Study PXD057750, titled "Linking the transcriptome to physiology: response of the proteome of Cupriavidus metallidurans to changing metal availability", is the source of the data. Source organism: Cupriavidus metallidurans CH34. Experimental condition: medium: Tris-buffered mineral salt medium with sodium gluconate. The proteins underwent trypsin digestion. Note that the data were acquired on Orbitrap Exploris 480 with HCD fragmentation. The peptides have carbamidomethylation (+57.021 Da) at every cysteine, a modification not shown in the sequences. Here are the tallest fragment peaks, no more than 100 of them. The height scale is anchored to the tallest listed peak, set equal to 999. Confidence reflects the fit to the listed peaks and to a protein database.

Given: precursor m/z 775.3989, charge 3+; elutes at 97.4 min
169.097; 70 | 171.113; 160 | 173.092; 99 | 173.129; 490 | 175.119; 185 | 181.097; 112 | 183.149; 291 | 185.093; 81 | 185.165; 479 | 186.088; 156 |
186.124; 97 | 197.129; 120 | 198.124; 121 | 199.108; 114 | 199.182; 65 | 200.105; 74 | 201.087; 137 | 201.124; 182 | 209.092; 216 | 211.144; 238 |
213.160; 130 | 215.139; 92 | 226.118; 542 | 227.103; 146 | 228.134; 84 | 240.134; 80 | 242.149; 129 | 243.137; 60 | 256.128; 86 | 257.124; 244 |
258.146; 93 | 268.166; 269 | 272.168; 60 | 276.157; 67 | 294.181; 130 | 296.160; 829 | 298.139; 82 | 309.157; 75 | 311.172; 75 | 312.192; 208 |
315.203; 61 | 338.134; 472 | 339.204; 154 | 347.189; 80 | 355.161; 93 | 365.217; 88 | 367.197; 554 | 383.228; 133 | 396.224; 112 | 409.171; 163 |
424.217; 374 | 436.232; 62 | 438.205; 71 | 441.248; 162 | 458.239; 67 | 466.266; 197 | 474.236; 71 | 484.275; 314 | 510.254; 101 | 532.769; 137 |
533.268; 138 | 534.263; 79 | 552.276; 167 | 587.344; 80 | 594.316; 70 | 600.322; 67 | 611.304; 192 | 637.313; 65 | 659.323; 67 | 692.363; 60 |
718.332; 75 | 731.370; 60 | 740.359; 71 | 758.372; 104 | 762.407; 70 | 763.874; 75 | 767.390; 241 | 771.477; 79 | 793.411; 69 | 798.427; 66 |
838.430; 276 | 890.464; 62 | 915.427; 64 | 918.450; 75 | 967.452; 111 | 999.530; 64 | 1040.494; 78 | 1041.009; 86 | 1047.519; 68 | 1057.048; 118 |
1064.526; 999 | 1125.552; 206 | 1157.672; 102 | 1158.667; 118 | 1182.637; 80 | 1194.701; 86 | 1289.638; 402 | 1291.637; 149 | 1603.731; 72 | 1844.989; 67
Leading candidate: (-17.03)-QLAAGQPLTATPQPEAGVTYAEK
Assignment confidence: 0.99
Chemical formula: C103H162N26O35
Monoisotopic mass: 2323.1696 Da
Bonds covered: 14 of 22
Species: Cupriavidus metallidurans
Residues whose order the peaks leave open: Q1-A3, P7-L8, A10-T11, P12-Q13, P14-E15, G17-V18, E22-K23
Interpreted peaks: 197.129 is a2, 200.105 is internal AAG, 228.134 is internal AGV, 257.124 is internal AGQ, 258.146 is y2-H2O, 268.166 is a3, 276.157 is y2, 294.181 is internal PLT-H2O, 296.160 is b3, 298.139 is internal PEA, 312.192 is internal PLT, 339.204 is a4, 347.189 is y3, 355.161 is internal QPE, 367.197 is b4, 383.228 is internal PLTA, 396.224 is a5, 424.217 is b5, 484.275 is internal PLTAT, 510.254 is y4, 532.769 is y10++, 533.268 is y10++ isotope, 534.263 is b6-H2O, 552.276 is b6, 611.304 is y5, 692.363 is y6-H2O, 731.370 is y14++, 762.407 is b8, 767.390 is y7, 838.430 is y8, 1047.519 is y10-NH3, 1064.526 is y10, 1289.638 is y12